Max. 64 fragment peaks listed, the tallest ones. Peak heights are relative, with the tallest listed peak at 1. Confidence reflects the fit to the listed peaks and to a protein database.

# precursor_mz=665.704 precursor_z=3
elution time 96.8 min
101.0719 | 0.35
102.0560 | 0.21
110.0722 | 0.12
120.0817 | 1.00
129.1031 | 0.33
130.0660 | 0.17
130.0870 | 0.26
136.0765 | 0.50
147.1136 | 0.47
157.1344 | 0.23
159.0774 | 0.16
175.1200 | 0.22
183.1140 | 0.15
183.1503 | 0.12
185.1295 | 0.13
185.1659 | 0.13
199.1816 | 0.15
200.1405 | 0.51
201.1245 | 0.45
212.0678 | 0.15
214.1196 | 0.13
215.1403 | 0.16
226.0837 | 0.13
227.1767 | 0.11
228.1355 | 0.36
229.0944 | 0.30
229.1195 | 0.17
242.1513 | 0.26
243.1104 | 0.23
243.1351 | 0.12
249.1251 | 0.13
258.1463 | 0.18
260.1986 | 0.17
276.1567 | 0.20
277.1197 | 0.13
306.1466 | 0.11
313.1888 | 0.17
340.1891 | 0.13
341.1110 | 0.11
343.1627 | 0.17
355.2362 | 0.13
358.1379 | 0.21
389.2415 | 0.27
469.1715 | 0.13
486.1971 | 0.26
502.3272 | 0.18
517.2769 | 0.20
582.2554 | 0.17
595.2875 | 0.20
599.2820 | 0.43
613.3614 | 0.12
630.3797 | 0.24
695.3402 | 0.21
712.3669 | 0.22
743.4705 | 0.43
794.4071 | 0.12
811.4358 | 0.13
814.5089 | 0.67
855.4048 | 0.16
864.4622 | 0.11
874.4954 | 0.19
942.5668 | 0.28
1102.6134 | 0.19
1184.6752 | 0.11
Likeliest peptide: NNEQLLVNQQAIQILEK, almost certain
Calculated monoisotopic mass: 1994.0797 Da | Intensity explained: 58% | From protein: Guanylate-binding protein 6 (GBP6, Q6ZN66) | Taxon: Homo sapiens | Measured neutral mass: 1994.090 Da
Assignments: 814.5089 y7, 147.1136 y1, 743.4705 y6, 599.2820 b5, 101.0719 imm Q, 129.1031 y1-H2O, 229.0944 b2, 942.5668 y8, 389.2415 y3, 486.1971 b4, 242.1513 internal-QL, 130.0870 y1-NH3, 630.3797 y5, 243.1104 internal-NQ, 157.1344 internal-AI-CO, 712.3669 b6, 695.3402 b6-NH3, 102.0560 imm E, 358.1379 b3, 276.1567 y2, 502.3272 y4, 258.1463 y2-H2O, 582.2554 b5-NH3, 313.1888 internal-QAI, 215.1403 internal-LE-CO, 212.0678 b2-NH3, 199.1816 internal-LL-CO, 355.2362 internal-QLL, 469.1715 b4-NH3, 185.1295 internal-AI, 214.1196 internal-VN, 811.4358 b7, 613.3614 y5-NH3, 794.4071 b7-NH3, 243.1351 internal-LE, 341.1110 b3-NH3, 1184.6752 y10, 227.1767 internal-LL

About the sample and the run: Organism: Homo sapiens. MS/MS fragmentation: HCD.